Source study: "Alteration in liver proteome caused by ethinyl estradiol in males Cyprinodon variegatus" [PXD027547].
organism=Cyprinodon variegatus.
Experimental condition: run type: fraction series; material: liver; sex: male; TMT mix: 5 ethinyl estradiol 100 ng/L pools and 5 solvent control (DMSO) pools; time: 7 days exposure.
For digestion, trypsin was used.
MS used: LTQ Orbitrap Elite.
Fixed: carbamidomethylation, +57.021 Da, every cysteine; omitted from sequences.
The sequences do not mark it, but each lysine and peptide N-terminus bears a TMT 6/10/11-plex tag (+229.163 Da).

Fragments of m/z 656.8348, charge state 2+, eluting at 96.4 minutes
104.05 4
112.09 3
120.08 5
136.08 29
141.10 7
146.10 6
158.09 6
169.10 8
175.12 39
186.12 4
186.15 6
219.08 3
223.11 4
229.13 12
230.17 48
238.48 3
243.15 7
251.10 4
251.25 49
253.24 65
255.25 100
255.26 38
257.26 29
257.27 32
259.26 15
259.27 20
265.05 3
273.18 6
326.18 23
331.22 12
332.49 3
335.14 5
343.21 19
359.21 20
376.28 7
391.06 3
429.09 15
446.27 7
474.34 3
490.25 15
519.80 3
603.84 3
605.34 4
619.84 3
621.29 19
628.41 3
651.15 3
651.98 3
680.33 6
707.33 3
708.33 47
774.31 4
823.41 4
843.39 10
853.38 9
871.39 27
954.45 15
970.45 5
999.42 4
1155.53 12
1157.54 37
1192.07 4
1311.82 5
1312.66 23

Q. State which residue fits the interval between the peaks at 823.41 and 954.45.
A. The residue matching the gap of 131.04 is methionine (M), residue mass 131.04.

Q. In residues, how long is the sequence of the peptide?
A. 9 amino acid residues.

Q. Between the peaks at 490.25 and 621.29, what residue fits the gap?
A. The gap comes to 131.04. The residue that fits is methionine (M), residue mass 131.04.

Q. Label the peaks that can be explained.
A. 175.12 y1 +R | 343.21 y3 +PA | 605.34 y5 +YV | 823.41 y7 +MS | 954.45 y8 +M | 359.21 b1 +E | 490.25 b2 +M | 621.29 b3 +M | 708.33 b4 +S | 871.39 b5 +Y | 970.45 b6 +V | 158.09 y1-NH3 | 229.13 y2-NH3 | 326.18 y3-NH3 | 853.38 b5-H2O | 331.22 a1 | 680.33 a4 | 843.39 a5 | 1312.66 parent | 104.05 immonium M | 112.09 immonium R-NH3 | 136.08 immonium Y | 230.17 tag ion

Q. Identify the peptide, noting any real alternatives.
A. EMMSYVPAR (almost certain, 99%)

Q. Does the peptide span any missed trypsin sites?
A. Missed sites: 0.

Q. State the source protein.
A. High mobility group protein B1-like (A0A3Q2CZM1), residues 73 to 81.

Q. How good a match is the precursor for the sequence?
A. Computed m/z 656.8332, giving +2.5 ppm error.

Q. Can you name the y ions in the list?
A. y1, y3, y5, y7 and y8.